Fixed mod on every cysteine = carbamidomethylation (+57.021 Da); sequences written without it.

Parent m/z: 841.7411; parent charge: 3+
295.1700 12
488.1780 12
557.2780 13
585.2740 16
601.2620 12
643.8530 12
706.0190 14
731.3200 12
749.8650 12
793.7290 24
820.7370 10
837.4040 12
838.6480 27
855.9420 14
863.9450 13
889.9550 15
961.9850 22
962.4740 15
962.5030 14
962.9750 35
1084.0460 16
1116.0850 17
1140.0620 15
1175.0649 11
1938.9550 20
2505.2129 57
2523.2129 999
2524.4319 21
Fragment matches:
m/z 855.9420: y14^2
m/z 961.9850: y16^2
m/z 1140.0620: y19^2
m/z 488.1780: b4
m/z 601.2620: b5
m/z 1175.0649: b20^2
m/z 2523.2129: precursor
Possible sequences:
1. M(ox)PENLPDAQEPLWDRAPLMQR [highly likely, 90%]
Calculated monoisotopic mass: 2522.2046 Da
Error: -1.2 ppm
Bonds covered: 5 of 20
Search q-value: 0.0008
Precursor neutral mass: 2522.201 Da
Stretches of unproven order: M1-P2, E3-N4, P6-D7, A8-Q20

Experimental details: Sample source (organism): Chlamydomonas reinhardtii. Conditions of this sample: material: purified mitochondria; extract: immunoprecipitation eluate. Proteins were cut into peptides with trypsin. Which instrument? Q Exactive.